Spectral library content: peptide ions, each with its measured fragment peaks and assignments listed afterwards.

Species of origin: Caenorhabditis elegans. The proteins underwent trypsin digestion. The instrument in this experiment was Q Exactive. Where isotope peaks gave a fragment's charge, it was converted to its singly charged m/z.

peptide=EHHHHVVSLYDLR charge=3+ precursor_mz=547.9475
[143.118,2]
[145.060,2]
[147.113,17]
[155.081,1]
[175.119,9] = y1
[183.150,8]
[209.139,2]
[211.144,2]
[221.104,2]
[226.118,3]
[246.156,3]
[249.098,3] = b2-H2O
[267.108,6] = b2
[273.119,5]
[275.126,6]
[288.203,25] = y2
[297.118,5]
[316.643,6]
[325.648,2]
[357.250,17]
[364.165,2]
[386.157,3] = b3-H2O
[389.180,2] = b6^2
[394.176,2]
[396.686,6]
[402.193,10]
[402.694,14]
[404.170,2] = b3
[436.182,2]
[464.221,2]
[495.210,3]
[518.247,4]
[560.278,20]
[571.257,17]
[576.249,4]
[585.260,1]
[598.265,4]
[633.764,4]
[634.257,3]
[657.354,3]
[659.350,7]
[660.273,6] = b5-H2O
[669.301,6]
[678.286,8] = b5
[679.376,3] = y5
[688.352,12]
[706.328,2]
[712.337,2]
[727.906,2]
[731.346,6]
[749.356,4]
[759.343,7] = b6-H2O
[766.407,14] = y6
[792.361,3]
[822.410,6]
[865.480,12] = y7
[895.435,3]
[964.550,2] = y8
[1081.464,20]
[1101.611,2] = y9
[1212.557,2]
[1284.531,100]
[1381.583,9]
[1640.781,22]
Reliability: 99%

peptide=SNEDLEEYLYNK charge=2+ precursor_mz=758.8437
[147.113,19] = y1
[152.056,52]
[159.171,8]
[174.160,100]
[185.056,12] = b2-NH3
[202.082,41] = b2
[221.084,8]
[225.043,17]
[239.094,23]
[248.291,8]
[255.114,7]
[261.153,13] = y2
[299.061,75]
[324.825,8]
[353.350,7]
[359.025,20]
[424.216,17] = y3
[537.304,9] = y4
[635.683,8]
[958.452,18] = y7
Reliability: 99%

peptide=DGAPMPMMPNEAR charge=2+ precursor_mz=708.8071
[147.113,4]
[153.102,6]
[173.056,7] = b2
[196.367,2]
[201.105,16] = int(PM-CO)
[201.123,6]
[223.904,3]
[227.102,11]
[229.100,18] = int(PM)
[248.251,2]
[248.354,2]
[324.074,2]
[340.187,9]
[341.146,4] = b4
[439.211,2]
[446.276,4]
[541.290,2]
[560.272,3]
[586.294,13] = y5
[634.932,2]
[635.994,2]
[717.334,7] = y6
[727.374,7]
[759.653,3]
[781.369,6]
[786.381,3]
[787.375,3]
[798.449,4]
[826.445,12]
[845.372,12]
[945.425,100] = y8
[992.180,3]
[1052.535,4]
[1076.461,5] = y9
[1082.498,3]
[1173.520,11] = y10
Reliability: 99%

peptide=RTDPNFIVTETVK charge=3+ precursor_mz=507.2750
[141.066,9]
[144.329,4]
[147.113,16] = y1
[157.133,3]
[159.078,4]
[159.092,87]
[170.060,17]
[175.119,24]
[176.720,3]
[186.087,4]
[187.087,15]
[209.953,3]
[212.103,4] = int(PN)
[214.155,5]
[219.987,3]
[223.446,3]
[233.165,5]
[246.156,21]
[246.180,6] = y2
[273.118,6]
[314.147,7]
[319.651,3]
[324.129,8]
[327.166,5]
[347.233,5] = y3
[357.188,4]
[366.173,7] = b6^2
[373.183,63] = b3
[375.200,9] = int(NFI)
[382.045,3]
[411.163,4]
[413.199,5]
[420.991,7]
[431.209,3]
[433.221,3]
[464.190,5]
[470.235,15] = b4
[481.722,3]
[482.199,5]
[503.255,6]
[512.261,3]
[556.282,5] = a5
[560.279,100]
[565.235,8]
[570.671,4]
[577.320,36] = y5
[584.279,96] = b5
[601.209,3]
[648.275,13]
[659.345,3]
[666.285,4]
[676.388,94] = y6
[684.303,3]
[703.351,32] = a6
[731.345,74] = b6
[771.360,10]
[789.467,12] = y7
[792.330,3]
[810.337,13]
[822.402,8]
[844.431,8] = b7
[945.698,4]
[1274.951,4]
[1488.304,3]
Reliability: 99%

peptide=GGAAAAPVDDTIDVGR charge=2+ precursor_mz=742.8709
[141.066,3]
[143.081,2] = int(AA)
[152.056,18]
[167.054,2]
[169.097,2] = int(AP)
[169.133,1]
[186.087,8] = b3
[212.103,6]
[214.118,1] = int(AAA)
[229.129,5] = a4
[232.140,2] = y2
[239.096,1]
[257.124,11] = b4
[271.141,1] = int(GAAA)
[283.140,22]
[285.120,1]
[299.060,15]
[300.167,11] = a5
[312.048,2]
[328.161,25] = b5
[331.209,14] = y3
[354.177,13]
[359.027,5]
[361.027,4]
[371.203,10] = a6
[381.189,1] = b6-H2O
[399.198,10] = b6
[417.036,1]
[446.234,1] = y4
[660.365,4] = y6
[775.393,4] = y7
[890.417,7] = y8
[989.483,1] = y9
[990.492,1] = y9 13C
[1086.540,100] = y10
[1157.579,9] = y11
[1228.621,4] = y12
Reliability: 99%